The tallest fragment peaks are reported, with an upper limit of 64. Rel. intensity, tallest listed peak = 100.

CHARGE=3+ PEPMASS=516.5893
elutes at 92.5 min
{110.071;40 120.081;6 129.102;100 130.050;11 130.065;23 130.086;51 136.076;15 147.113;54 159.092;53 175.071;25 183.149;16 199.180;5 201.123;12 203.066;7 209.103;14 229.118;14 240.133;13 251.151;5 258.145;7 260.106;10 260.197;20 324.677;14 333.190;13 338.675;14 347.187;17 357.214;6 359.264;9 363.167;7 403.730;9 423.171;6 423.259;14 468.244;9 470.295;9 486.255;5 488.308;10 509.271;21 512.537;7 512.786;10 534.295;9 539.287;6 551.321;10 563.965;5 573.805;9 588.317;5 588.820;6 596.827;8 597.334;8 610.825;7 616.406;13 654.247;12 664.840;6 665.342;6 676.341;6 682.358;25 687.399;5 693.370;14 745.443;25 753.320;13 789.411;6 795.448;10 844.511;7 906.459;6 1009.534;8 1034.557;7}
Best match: DSQAHDVLMQYLK (confident)
Calculated mass: 1546.7450 Da
Error: +0.7 ppm
Bonds covered: 10 of 12
Source protein: 40S ribosomal protein S12 (NEMVEDRAFT_v1g171532, A7SK96)
Position in protein: 124-136
Measured neutral mass: 1546.746 Da
Order taken from the database: D1-S2, Q3-A4
Labelled peaks:
110.071  imm H
129.102  y1-H2O
130.086  y1-NH3
136.076  imm Y
147.113  y1
175.071  a2
203.066  b2
260.197  y2
423.171  internal MQY
423.259  y3
534.295  y4-NH3
551.321  y4
573.805  y9++
654.247  b6
664.840  y11-NH3++
665.342  y5-NH3
682.358  y5
753.320  b7
795.448  y6
1009.534  y8

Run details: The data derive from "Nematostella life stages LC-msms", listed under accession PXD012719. The sample is from Nematostella vectensis. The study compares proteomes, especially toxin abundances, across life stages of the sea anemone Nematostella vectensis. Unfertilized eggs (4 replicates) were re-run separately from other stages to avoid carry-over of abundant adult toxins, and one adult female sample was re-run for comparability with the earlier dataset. Digest: trypsin. Spectra were recorded on Q Exactive using HCD fragmentation.